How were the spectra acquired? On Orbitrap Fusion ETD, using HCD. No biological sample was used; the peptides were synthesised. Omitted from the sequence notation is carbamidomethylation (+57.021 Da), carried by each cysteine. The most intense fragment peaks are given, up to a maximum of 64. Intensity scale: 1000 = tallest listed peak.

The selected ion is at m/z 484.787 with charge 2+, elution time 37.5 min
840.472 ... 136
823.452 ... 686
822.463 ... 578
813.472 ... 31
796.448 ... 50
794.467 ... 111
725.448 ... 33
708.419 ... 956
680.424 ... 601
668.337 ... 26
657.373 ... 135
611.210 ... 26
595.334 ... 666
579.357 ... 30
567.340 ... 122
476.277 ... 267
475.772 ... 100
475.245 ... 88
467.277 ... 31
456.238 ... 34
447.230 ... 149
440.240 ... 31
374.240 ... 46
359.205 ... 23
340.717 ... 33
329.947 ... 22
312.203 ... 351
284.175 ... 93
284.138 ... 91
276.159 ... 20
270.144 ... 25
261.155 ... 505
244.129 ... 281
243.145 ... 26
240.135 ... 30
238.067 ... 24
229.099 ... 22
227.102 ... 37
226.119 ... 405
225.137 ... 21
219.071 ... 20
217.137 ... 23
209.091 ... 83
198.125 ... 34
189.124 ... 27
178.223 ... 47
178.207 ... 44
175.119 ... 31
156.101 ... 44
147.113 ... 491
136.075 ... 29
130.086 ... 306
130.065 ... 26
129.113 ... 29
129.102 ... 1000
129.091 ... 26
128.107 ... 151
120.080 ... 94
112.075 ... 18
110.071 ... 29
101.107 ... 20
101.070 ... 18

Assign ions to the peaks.
147.113 y1, 261.155 y2, 374.240 y3, 657.373 y5, 813.472 y6, 156.101 b1, 312.203 b2, 595.334 b4, 708.419 b5, 822.463 b6, 129.102 y1-18, 130.086 y1-17, 243.145 y2-18, 244.129 y2-17, 796.448 y6-17, 128.107 a1, 567.340 a4, 680.424 a5, 794.467 a6, 476.277 p-17(2+), 284.138 internal PW, 440.240 internal RPW, 101.107 immonium K, 129.113 immonium R

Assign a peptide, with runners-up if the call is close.
1. [+42.0106]-IRPWINK | 85%

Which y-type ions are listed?
y1, y2, y3, y5 and y6.